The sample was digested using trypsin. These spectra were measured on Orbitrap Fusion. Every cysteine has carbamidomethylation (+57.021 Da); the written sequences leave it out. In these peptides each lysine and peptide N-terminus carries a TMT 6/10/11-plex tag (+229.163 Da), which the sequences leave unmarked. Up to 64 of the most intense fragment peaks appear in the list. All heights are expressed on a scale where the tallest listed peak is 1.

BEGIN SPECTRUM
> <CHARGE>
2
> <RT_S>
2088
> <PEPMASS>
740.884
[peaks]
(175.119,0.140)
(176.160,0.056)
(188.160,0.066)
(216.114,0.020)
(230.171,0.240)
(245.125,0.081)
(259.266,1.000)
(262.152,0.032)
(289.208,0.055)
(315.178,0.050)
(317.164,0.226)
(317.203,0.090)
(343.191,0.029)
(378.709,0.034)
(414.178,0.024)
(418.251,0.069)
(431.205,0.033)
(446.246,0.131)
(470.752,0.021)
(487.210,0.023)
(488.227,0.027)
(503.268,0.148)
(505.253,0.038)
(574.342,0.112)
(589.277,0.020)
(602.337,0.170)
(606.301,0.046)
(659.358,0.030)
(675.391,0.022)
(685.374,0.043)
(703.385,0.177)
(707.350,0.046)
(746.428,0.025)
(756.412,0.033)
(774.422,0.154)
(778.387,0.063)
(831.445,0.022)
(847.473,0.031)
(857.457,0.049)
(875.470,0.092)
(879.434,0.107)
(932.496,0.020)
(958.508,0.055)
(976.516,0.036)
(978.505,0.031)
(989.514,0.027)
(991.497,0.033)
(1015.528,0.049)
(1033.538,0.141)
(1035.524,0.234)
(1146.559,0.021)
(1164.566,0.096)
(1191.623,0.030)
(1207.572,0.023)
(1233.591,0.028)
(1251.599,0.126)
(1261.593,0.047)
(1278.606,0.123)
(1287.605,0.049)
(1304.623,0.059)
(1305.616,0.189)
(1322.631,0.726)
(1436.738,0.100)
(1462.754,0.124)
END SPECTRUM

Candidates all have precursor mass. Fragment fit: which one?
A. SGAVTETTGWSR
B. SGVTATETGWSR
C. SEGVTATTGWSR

Choice C, SEGVTATTGWSR. A count of matched b and y ions gives 11 for A, 11 for B and 19 for C.

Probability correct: 99%
Ions assigned:
175.119: y1
230.171: cleaved tag
245.125: y2-NH3
262.152: y2
289.208: a1
317.203: b1
418.251: a2
431.205: y3-NH3
446.246: b2
488.227: y4-NH3
503.268: b3
505.253: y4
574.342: a4
589.277: y5-NH3
602.337: b4
606.301: y5
675.391: a5
685.374: b5-H2O
703.385: b5
707.350: y6
746.428: a6
756.412: b6-H2O
774.422: b6
778.387: y7
847.473: a7
857.457: b7-H2O
875.470: b7
879.434: y8
958.508: b8-H2O
976.516: b8
978.505: y9
1015.528: b9-H2O
1033.538: b9
1035.524: y10
1146.559: y11-H2O
1164.566: y11